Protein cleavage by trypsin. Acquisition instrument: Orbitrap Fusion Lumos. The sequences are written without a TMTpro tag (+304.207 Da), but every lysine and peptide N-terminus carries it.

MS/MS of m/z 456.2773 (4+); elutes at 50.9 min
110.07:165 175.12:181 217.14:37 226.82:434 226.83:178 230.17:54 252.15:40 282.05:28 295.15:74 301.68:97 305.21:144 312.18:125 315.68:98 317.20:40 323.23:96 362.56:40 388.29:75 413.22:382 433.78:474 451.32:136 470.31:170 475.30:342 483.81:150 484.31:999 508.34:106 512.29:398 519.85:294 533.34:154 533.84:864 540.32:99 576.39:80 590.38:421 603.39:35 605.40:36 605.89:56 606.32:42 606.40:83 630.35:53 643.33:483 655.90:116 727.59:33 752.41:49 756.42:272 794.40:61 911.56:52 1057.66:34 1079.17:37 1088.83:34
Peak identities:
* 175.12 = y1
* 312.18 = y2
* 413.22 = y3
* 512.29 = y4
* 643.33 = y5
* 756.42 = y6
* 433.78 = b2++
* 484.31 = b3++
* 533.84 = b4++
* 590.38 = b5++
* 655.90 = b6++
* 295.15 = y2-NH3
* 475.30 = b3-H2O++
* 110.07 = imm. H
* 305.21 = intact tag
Sequence: EKTVLMVTHR 0.99
Mods: only the fixed ones
Formula: C68[13C]14H142N18[15N]4O21S
Explained intensity: 64%
Bonds covered: 8 of 9
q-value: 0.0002